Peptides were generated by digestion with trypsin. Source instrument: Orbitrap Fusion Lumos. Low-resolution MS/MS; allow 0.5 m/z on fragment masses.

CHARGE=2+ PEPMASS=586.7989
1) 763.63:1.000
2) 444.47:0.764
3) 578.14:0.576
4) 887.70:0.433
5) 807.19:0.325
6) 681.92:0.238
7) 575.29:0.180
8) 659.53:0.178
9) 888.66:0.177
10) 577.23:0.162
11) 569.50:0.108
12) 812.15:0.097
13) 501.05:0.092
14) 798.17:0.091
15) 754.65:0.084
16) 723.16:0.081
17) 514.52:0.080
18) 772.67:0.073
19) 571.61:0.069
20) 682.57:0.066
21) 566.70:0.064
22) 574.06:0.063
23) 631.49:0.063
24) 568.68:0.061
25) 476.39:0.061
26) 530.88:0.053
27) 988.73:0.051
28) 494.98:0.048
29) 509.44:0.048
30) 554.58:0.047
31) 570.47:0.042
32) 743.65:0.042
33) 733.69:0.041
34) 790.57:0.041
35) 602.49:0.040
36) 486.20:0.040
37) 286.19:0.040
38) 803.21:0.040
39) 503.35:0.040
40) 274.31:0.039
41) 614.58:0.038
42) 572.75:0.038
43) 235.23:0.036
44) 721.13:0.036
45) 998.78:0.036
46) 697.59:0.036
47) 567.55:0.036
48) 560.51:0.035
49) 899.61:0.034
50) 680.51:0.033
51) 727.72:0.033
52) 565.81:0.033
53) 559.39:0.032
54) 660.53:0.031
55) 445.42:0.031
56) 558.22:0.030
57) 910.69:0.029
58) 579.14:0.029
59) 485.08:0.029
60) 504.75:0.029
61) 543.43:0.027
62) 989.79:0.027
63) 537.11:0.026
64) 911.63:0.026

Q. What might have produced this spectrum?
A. GDIPSNLSDVR
How sure: secure, 99%

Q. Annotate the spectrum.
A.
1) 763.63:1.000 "unassigned"
2) 444.47:0.764 "y8²⁺"
3) 578.14:0.576 "p-H2O²⁺"
4) 887.70:0.433 "y8"
5) 807.19:0.325 "unassigned"
6) 681.92:0.238 "unassigned"
7) 575.29:0.180 "unassigned"
8) 659.53:0.178 "unassigned"
9) 888.66:0.177 "y8 isotope"
10) 577.23:0.162 "unassigned"
11) 569.50:0.108 "unassigned"
12) 812.15:0.097 "unassigned"
13) 501.05:0.092 "y9²⁺"
14) 798.17:0.091 "unassigned"
15) 754.65:0.084 "unassigned"
16) 723.16:0.081 "unassigned"
17) 514.52:0.080 "unassigned"
18) 772.67:0.073 "unassigned"
19) 571.61:0.069 "unassigned"
20) 682.57:0.066 "unassigned"
21) 566.70:0.064 "unassigned"
22) 574.06:0.063 "unassigned"
23) 631.49:0.063 "unassigned"
24) 568.68:0.061 "unassigned"
25) 476.39:0.061 "y4"
26) 530.88:0.053 "unassigned"
27) 988.73:0.051 "unassigned"
28) 494.98:0.048 "unassigned"
29) 509.44:0.048 "unassigned"
30) 554.58:0.047 "unassigned"
31) 570.47:0.042 "unassigned"
32) 743.65:0.042 "unassigned"
33) 733.69:0.041 "unassigned"
34) 790.57:0.041 "unassigned"
35) 602.49:0.040 "unassigned"
36) 486.20:0.040 "unassigned"
37) 286.19:0.040 "b3"
38) 803.21:0.040 "unassigned"
39) 503.35:0.040 "unassigned"
40) 274.31:0.039 "y2"
41) 614.58:0.038 "unassigned"
42) 572.75:0.038 "unassigned"
43) 235.23:0.036 "unassigned"
44) 721.13:0.036 "unassigned"
45) 998.78:0.036 "unassigned"
46) 697.59:0.036 "unassigned"
47) 567.55:0.036 "unassigned"
48) 560.51:0.035 "unassigned"
49) 899.61:0.034 "b9"
50) 680.51:0.033 "unassigned"
51) 727.72:0.033 "unassigned"
52) 565.81:0.033 "unassigned"
53) 559.39:0.032 "unassigned"
54) 660.53:0.031 "unassigned"
55) 445.42:0.031 "unassigned"
56) 558.22:0.030 "unassigned"
57) 910.69:0.029 "unassigned"
58) 579.14:0.029 "unassigned"
59) 485.08:0.029 "unassigned"
60) 504.75:0.029 "unassigned"
61) 543.43:0.027 "unassigned"
62) 989.79:0.027 "unassigned"
63) 537.11:0.026 "unassigned"
64) 911.63:0.026 "unassigned"

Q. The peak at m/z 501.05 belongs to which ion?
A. The identity of the m/z 501.05 peak is y9²⁺: the last 9 residues (IPSNLSDVR), charge 2+.

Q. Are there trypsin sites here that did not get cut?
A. It has none.

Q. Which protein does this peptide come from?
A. Clp R domain-containing protein (SELMODRAFT_170696, D8RE90), residues 222 to 232 (other genes whose proteins hold it: 1).

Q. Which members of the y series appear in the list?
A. y2, y4, y8 and y9.